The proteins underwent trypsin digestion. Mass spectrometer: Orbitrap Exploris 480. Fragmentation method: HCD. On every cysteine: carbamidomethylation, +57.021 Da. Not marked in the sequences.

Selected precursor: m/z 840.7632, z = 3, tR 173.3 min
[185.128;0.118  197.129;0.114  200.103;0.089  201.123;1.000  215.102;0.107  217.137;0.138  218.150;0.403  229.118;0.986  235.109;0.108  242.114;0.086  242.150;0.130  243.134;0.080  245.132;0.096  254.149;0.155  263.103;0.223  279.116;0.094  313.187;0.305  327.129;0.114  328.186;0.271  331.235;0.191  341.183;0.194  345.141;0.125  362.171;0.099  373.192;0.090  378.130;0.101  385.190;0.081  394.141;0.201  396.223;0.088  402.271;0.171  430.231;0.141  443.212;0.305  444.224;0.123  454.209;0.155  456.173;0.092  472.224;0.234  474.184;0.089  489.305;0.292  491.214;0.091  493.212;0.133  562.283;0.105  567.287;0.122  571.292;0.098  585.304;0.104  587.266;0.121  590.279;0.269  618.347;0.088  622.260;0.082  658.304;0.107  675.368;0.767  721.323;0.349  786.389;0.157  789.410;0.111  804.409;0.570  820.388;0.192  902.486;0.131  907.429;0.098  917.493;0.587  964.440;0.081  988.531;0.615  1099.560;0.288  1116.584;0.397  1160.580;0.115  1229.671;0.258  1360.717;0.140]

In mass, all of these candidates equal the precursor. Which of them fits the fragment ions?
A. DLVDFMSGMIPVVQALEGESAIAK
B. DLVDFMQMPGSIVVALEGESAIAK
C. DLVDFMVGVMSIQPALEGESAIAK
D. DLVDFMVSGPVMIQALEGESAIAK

The answer is D.

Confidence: firm
Peak assignments:
  185.128 internal AL
  197.129 internal PV
  200.103 internal QA
  201.123 a2
  215.102 internal VD
  217.137 internal MI-CO
  218.150 y2
  229.118 b2
  235.109 internal DF-CO
  242.114 internal SGP
  242.150 internal IQ
  243.134 internal LE
  245.132 internal MI
  254.149 internal GPV
  263.103 internal DF
  279.116 internal FM
  313.187 internal IQA
  328.186 b3
  331.235 y3
  341.183 internal VSGP
  345.141 internal GESA
  362.171 internal VDF
  373.192 internal MIQ
  385.190 internal GPVM
  394.141 internal DFM
  402.271 y4
  443.212 b4
  444.224 internal MIQA
  489.305 y5
  493.212 internal VDFM
  562.283 a5
  590.279 b5
  618.347 y6
  675.368 y7
  721.323 b6
  786.389 y8-H2O
  804.409 y8
  820.388 b7
  907.429 b8
  917.493 y9
  964.440 b9
  988.531 y10
  1099.560 y11-NH3
  1116.584 y11
  1160.580 b11
  1229.671 y12
  1360.717 y13